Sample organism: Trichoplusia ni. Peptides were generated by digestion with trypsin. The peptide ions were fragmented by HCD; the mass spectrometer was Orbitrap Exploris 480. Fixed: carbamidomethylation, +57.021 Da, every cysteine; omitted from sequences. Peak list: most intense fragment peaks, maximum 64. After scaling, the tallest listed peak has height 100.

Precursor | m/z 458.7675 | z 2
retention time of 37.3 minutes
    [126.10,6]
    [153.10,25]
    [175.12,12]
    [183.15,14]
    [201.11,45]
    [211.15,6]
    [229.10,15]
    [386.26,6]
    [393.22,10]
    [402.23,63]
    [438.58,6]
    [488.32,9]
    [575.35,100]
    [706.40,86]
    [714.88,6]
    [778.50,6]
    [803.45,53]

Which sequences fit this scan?
IPMSTVLR
Reliability: 0.99

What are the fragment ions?
175.12 (y1); 488.32 (y4); 575.35 (y5); 706.40 (y6); 803.45 (y7); 402.23 (y7^2); 211.15 (b2); 393.22 (y7-H2O^2); 183.15 (a2); 201.11 (internal PM-CO); 229.10 (internal PM)